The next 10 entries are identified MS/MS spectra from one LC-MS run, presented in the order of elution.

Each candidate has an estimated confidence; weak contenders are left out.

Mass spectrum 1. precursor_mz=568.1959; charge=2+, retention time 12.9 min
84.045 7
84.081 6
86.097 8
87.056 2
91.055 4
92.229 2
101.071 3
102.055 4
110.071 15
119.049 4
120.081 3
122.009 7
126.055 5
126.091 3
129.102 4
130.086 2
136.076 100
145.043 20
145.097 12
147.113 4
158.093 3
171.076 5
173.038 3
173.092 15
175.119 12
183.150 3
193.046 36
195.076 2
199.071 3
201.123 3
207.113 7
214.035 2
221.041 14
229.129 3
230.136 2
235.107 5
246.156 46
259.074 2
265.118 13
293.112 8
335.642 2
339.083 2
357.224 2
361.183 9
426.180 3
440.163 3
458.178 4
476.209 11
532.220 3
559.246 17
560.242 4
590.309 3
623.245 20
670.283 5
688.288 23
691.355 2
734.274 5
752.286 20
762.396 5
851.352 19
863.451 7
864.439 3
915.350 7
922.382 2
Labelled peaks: 175.12 -> y1 +R, 246.16 -> y2 +A, 361.18 -> y3 +D, 476.21 -> y4 +D, 623.25 -> y5 +M[+15.9949], 752.29 -> y6 +E, 915.35 -> y7 +Y, 458.18 -> y7^2, 221.04 -> b2 +C[+45.9877]A, 158.09 -> y1-NH3, 229.13 -> y2-NH3, 559.25 -> y5-CH4SO, 688.29 -> y6-CH4SO, 734.27 -> y6-H2O, 851.35 -> y7-CH4SO, 426.18 -> y7-CH4SO^2, 122.01 -> a1, 193.05 -> a2, 207.11 -> internal AY-CO, 235.11 -> internal AY, 265.12 -> internal YE-CO, 293.11 -> internal YE, 84.05 -> E-H2O immonium, 102.06 -> E immonium, 136.08 -> Y immonium
Possible sequences:
#1 C[+45.9877]AYEM[+15.9949]DDAR [0.90]

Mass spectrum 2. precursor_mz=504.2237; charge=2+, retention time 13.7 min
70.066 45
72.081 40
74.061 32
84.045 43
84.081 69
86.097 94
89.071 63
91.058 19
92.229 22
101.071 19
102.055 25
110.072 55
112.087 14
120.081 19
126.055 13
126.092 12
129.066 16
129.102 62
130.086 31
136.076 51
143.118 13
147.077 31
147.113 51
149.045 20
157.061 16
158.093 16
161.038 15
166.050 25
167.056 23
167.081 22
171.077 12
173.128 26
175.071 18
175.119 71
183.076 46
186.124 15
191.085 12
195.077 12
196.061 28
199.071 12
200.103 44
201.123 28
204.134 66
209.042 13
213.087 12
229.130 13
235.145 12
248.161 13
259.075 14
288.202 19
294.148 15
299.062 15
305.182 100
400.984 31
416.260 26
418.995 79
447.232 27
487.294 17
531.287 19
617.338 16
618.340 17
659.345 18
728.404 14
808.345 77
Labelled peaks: 175.12 -> y1 +R, 288.20 -> y2 +L, 416.26 -> y3 +Q, 531.29 -> y4 +D, 659.35 -> y5 +Q, 808.35 -> y6 +C[+45.9877], 200.10 -> b2 +AQ, 158.09 -> y1-NH3, 183.08 -> b2-NH3, 84.05 -> Q-NH3 immonium, 86.10 -> L/I immonium, 101.07 -> Q immonium, 112.09 -> R-NH3 immonium
Possible sequences:
#1 AQC[+45.9877]QDQLR [0.90]

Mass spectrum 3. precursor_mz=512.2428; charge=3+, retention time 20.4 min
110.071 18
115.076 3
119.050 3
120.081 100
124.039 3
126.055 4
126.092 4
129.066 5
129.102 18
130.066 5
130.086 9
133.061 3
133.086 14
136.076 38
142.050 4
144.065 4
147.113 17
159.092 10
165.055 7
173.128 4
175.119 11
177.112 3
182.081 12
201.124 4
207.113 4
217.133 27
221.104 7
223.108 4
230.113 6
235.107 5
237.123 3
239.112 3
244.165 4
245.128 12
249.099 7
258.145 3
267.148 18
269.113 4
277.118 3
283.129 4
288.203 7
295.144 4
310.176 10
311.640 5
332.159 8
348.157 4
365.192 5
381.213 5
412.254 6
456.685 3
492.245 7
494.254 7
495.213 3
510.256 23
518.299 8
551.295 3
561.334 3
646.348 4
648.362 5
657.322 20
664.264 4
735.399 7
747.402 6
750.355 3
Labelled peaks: 175.12 -> y1 +R, 288.20 -> y2 +I, 518.30 -> y4 +TE, 646.35 -> y5 +Q, 747.40 -> y6 +T, 129.07 -> b2 +AG, 365.19 -> y6-H2O^2, 230.11 -> a3, 159.09 -> W immonium
Possible sequences:
#1 AGEWDTQTQTEIR [0.90]
Explained intensity: 11%

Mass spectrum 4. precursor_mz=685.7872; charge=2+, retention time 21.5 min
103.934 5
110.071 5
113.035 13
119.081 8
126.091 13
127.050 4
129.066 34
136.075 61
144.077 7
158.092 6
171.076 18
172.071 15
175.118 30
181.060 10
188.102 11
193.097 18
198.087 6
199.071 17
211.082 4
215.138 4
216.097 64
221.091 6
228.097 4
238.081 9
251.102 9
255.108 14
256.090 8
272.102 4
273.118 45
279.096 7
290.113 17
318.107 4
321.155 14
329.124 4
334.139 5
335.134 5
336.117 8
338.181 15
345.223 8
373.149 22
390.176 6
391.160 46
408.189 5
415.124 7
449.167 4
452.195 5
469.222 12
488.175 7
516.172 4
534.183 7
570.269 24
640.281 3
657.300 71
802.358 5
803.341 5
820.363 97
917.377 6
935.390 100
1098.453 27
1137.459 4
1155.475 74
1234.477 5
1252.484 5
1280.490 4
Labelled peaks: 175.12 -> y1 +R, 338.18 -> y2 +Y, 469.22 -> y3 +M, 570.27 -> y4 +T, 657.30 -> y5 +S, 820.36 -> y6 +Y, 935.39 -> y7 +D, 1098.45 -> y8 +Y, 1155.48 -> y9 +G, 216.10 -> b2 +TN, 273.12 -> b3 +G, 158.09 -> y1-NH3, 321.16 -> y2-NH3, 452.20 -> y3-NH3, 640.28 -> y5-NH3, 802.36 -> y6-H2O, 803.34 -> y6-NH3, 917.38 -> y7-H2O, 1137.46 -> y9-H2O, 1252.48 -> y10-NH3, 198.09 -> b2-H2O, 199.07 -> b2-NH3, 255.11 -> b3-H2O, 256.09 -> b3-NH3, 534.18 -> b5-NH3, 188.10 -> a2, 144.08 -> internal NG-CO, 172.07 -> internal NG, 193.10 -> internal GY-CO, 221.09 -> internal GY, 251.10 -> internal YS, 279.10 -> internal YD, 335.13 -> internal NGY, 336.12 -> internal GYD, 136.08 -> Y immonium
Possible sequences:
#1 TNGYDYSTMYR [0.99]
Explained intensity: 74%

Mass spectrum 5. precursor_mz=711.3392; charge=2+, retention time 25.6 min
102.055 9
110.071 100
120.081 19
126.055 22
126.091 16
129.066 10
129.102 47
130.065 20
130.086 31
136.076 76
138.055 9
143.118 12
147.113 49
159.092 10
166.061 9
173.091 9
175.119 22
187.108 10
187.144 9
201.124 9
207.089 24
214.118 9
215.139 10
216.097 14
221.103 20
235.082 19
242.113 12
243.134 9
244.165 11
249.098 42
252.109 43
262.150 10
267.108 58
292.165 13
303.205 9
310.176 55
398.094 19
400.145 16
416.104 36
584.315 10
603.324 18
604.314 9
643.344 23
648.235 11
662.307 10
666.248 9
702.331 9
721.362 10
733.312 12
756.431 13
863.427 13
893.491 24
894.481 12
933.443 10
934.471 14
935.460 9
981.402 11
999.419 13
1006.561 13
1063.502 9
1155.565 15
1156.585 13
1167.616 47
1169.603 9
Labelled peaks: 147.11 -> y1 +K, 310.18 -> y2 +Y, 643.34 -> y5 +GYI, 756.43 -> y6 +L, 893.49 -> y7 +H, 1006.56 -> y8 +I, 1155.57 -> y9 +C[+45.9877], 267.11 -> b2 +EH, 416.10 -> b3 +C[+45.9877], 666.25 -> b5 +IH, 999.42 -> b8 +LGY, 129.10 -> y1-H2O, 130.09 -> y1-NH3, 292.17 -> y2-H2O, 249.10 -> b2-H2O, 398.09 -> b3-H2O, 648.24 -> b5-H2O, 981.40 -> b8-H2O, 102.06 -> a1, 702.33 -> parent-H2O^2, 400.15 -> internal HC[+45.9877]I, 110.07 -> H immonium, 136.08 -> Y immonium
Possible sequences:
#1 EHC[+45.9877]IHLGYIYK [0.90]

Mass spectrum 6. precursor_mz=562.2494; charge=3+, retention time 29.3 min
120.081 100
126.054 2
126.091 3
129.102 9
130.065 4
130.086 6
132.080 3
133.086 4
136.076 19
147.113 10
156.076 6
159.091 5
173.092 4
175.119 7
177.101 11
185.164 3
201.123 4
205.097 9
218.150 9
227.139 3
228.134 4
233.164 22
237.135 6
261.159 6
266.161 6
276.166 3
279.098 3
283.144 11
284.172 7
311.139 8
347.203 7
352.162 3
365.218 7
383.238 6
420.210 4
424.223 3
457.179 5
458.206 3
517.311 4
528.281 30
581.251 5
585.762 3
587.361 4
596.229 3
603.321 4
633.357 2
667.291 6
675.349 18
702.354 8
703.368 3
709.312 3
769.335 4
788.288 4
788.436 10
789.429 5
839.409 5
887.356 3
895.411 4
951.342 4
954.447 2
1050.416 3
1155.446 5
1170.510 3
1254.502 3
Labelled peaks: 147.11 -> y1 +K, 284.17 -> y2 +H, 383.24 -> y3 +V, 702.35 -> y6 +GFD, 839.41 -> y7 +H, 420.21 -> y7^2, 954.45 -> y8 +D, 1170.51 -> y10 +DT, 585.76 -> y10^2, 667.29 -> y11^2 +Y, 769.34 -> y13^2 +GF, 205.10 -> b2 +FG, 352.16 -> b3 +F, 129.10 -> y1-H2O, 130.09 -> y1-NH3, 266.16 -> y2-H2O, 177.10 -> a2, 237.14 -> internal VH, 279.10 -> internal YD, 283.14 -> internal FY-CO, 311.14 -> internal FY, 457.18 -> internal DHGF, 120.08 -> F immonium, 136.08 -> Y immonium
Possible sequences:
#1 FGFYDTDHGFDVHK [0.99]
Explained intensity: 53%

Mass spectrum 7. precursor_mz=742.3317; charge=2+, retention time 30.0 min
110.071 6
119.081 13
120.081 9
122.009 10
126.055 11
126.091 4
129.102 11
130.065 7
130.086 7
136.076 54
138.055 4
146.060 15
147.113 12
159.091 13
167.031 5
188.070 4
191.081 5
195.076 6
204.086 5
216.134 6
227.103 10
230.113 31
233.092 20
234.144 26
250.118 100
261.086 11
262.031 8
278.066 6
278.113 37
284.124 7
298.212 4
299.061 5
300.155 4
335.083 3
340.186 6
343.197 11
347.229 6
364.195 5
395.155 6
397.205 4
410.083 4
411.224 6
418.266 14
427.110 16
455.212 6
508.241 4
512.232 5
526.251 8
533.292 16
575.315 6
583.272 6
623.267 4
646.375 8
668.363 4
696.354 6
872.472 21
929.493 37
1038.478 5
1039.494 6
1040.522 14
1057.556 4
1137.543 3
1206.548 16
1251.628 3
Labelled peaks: 147.11 -> y1 +K, 234.14 -> y2 +S, 347.23 -> y3 +I, 418.27 -> y4 +A, 533.29 -> y5 +D, 646.38 -> y6 +I, 872.47 -> y8 +PE, 929.49 -> y9 +G, 1057.56 -> y10 +Q, 1206.55 -> y11 +C[+45.9877], 278.11 -> b2 +NY, 427.11 -> b3 +C[+45.9877], 129.10 -> y1-H2O, 130.09 -> y1-NH3, 216.13 -> y2-H2O, 1040.52 -> y10-NH3, 261.09 -> b2-NH3, 410.08 -> b3-NH3, 250.12 -> a2, 227.10 -> internal PE, 284.12 -> internal GPE, 300.16 -> internal IDA, 335.08 -> internal C[+45.9877]QG, 340.19 -> internal PEI, 397.21 -> internal GPEI, 455.21 -> internal PEID, 526.25 -> internal PEIDA, 136.08 -> Y immonium
Possible sequences:
#1 NYC[+45.9877]QGPEIDAISK [0.90]

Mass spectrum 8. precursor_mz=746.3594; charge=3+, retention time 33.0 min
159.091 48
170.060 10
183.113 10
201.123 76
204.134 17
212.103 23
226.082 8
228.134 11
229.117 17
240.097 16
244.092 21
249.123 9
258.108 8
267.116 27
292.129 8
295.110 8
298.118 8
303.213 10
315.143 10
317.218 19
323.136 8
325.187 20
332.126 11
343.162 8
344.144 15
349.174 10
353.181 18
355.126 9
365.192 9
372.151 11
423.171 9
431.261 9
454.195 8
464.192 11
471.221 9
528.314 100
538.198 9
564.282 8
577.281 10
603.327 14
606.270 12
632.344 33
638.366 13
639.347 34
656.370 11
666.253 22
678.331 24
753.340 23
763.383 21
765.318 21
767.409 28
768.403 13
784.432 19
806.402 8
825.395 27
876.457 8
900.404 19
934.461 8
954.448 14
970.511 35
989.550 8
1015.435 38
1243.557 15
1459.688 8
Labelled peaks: 204.13 -> y2 +GK, 317.22 -> y3 +L, 431.26 -> y4 +N, 528.31 -> y5 +P, 656.37 -> y6 +Q, 784.43 -> y7 +Q, 970.51 -> y8 +W, 295.11 -> b2 +MY, 423.17 -> b3 +Q, 538.20 -> b4 +D, 666.25 -> b5 +Q, 765.32 -> b6 +V, 639.35 -> y6-NH3, 767.41 -> y7-NH3, 267.12 -> a2, 325.19 -> internal PNL, 343.16 -> internal DQV, 372.15 -> internal QDQ, 471.22 -> internal QDQV, 159.09 -> W immonium
Possible sequences:
#1 MYQDQVQSSSLWQQPNLGK [0.99]
Explained intensity: 41%

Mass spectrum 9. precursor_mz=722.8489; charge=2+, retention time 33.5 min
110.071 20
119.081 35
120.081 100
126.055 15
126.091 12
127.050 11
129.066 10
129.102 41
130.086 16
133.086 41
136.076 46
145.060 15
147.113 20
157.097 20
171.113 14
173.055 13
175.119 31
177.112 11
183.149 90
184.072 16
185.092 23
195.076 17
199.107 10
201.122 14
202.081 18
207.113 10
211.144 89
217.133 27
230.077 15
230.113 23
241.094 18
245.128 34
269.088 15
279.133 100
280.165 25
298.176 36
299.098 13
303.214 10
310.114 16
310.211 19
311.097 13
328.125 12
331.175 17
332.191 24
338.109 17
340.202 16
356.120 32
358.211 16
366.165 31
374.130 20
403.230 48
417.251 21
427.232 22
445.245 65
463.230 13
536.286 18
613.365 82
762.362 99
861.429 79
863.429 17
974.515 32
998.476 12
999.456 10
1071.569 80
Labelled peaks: 147.11 -> y1 +K, 332.19 -> y3 +GQ, 403.23 -> y4 +A, 613.37 -> y6 +PI, 762.36 -> y7 +C[+45.9877], 861.43 -> y8 +V, 974.52 -> y9 +L, 1071.57 -> y10 +P, 536.29 -> y10^2, 173.06 -> b2 +GD, 230.08 -> b3 +G, 374.13 -> b5 +GS, 129.10 -> y1-H2O, 130.09 -> y1-NH3, 269.09 -> b4-H2O, 356.12 -> b5-H2O, 145.06 -> a2, 202.08 -> a3, 280.17 -> internal SPL-H2O, 298.18 -> internal SPL, 310.21 -> internal PLV
Possible sequences:
#1 GDGGSPLVC[+45.9877]PIAGQK [0.90]

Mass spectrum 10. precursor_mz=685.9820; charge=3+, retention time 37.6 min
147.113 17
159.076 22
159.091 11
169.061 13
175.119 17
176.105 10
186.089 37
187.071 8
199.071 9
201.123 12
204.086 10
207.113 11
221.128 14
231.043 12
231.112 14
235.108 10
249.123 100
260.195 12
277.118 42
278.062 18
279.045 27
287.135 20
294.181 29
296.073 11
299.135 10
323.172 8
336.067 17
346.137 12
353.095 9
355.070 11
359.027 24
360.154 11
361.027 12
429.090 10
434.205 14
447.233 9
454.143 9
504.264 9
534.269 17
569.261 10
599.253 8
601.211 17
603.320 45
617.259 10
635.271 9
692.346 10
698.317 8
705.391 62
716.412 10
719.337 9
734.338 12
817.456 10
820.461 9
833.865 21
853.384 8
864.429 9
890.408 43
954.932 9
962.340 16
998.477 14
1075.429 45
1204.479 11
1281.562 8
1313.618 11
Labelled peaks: 147.11 -> y1 +K, 294.18 -> y2 +F, 705.39 -> y6, 1281.56 -> y11, 719.34 -> y12^2 +R, 833.87 -> y14^2 +ND, 890.41 -> y15^2 +L, 954.93 -> y16^2 +E, 277.12 -> b2 +FE, 249.12 -> a2, 299.14 -> internal PNS
Possible sequences:
#1 FELNDRPC[+45.9877]SQDPNSLFK [0.90]

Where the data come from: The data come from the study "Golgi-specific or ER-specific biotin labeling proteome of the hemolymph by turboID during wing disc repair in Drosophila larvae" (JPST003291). The analysed material came from Drosophila melanogaster. The study asks which fat body-derived humoral proteins, secreted through the Golgi, support wing imaginal disc repair in Drosophila larvae. Golgi-targeted (Mgat2-V5-TurboID), ER-targeted (BirA*G3-ER) or cytosolic (V5-TurboID) biotin ligases were expressed in the fat body. Biotinylated hemolymph proteins were profiled at 0 h and 6 h after genetic wing disc ablation, or without ablation, in three biological replicates. Recorded for this sample: material: larval hemolymph; genotype: fat body Mgat2-V5-TurboID (Golgi-targeted); treatment: wing disc ablation. Digest: trypsin. How were the spectra acquired? On Q Exactive, using HCD.